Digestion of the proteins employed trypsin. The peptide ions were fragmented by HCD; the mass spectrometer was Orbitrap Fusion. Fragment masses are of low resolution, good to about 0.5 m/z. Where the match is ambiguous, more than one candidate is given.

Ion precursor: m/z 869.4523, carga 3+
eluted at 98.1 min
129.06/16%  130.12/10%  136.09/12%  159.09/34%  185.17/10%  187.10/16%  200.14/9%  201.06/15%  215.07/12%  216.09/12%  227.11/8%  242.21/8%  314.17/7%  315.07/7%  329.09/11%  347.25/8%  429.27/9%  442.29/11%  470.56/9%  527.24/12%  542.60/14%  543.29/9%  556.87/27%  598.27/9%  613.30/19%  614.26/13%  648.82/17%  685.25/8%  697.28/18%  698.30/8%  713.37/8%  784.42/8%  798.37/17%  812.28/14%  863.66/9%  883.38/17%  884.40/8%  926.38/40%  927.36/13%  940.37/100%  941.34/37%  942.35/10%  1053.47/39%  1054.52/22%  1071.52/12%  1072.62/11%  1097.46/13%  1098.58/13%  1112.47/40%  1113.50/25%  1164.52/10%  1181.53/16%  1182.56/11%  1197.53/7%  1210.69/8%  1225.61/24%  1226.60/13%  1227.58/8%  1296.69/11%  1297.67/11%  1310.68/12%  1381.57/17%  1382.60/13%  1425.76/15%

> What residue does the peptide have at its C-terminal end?
It is arginine (R).

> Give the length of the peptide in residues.
24 residues in total.

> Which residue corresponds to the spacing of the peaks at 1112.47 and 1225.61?
The residue matching the gap of 113.14 is leucine or isoleucine (L/I), residue mass 113.08.

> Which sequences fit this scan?
- TDRIQALAGWIAEQIGADVNHATR (prob. 99%)

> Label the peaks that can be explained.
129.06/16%[none]  130.12/10%[none]  136.09/12%[none]  159.09/34%[imm. W]  185.17/10%[none]  187.10/16%[b3^2+]  200.14/9%[none]  201.06/15%[none]  215.07/12%[none]  216.09/12%[none]  227.11/8%[none]  242.21/8%[none]  314.17/7%[none]  315.07/7%[none]  329.09/11%[y3-H2O]  347.25/8%[y3]  429.27/9%[none]  442.29/11%[y8^2+]  470.56/9%[none]  527.24/12%[y10^2+]  542.60/14%[none]  543.29/9%[none]  556.87/27%[b10^2+]  598.27/9%[y5]  613.30/19%[b11^2+]  614.26/13%[none]  648.82/17%[b12^2+]  685.25/8%[b6]  697.28/18%[y6]  698.30/8%[y6 13C]  713.37/8%[b13^2+]  784.42/8%[none]  798.37/17%[b7]  812.28/14%[y7]  863.66/9%[prec-H2O^3+]  883.38/17%[y8]  884.40/8%[y8 13C]  926.38/40%[b9]  927.36/13%[b9 13C]  940.37/100%[y9]  941.34/37%[y9 13C]  942.35/10%[none]  1053.47/39%[y10]  1054.52/22%[y10 13C]  1071.52/12%[none]  1072.62/11%[none]  1097.46/13%[none]  1098.58/13%[none]  1112.47/40%[b10]  1113.50/25%[b10 13C]  1164.52/10%[y11-NH3]  1181.53/16%[y11]  1182.56/11%[y11 13C]  1197.53/7%[a11]  1210.69/8%[none]  1225.61/24%[b11]  1226.60/13%[b11 13C]  1227.58/8%[none]  1296.69/11%[b12]  1297.67/11%[b12 13C]  1310.68/12%[y12]  1381.57/17%[y13]  1382.60/13%[y13 13C]  1425.76/15%[b13]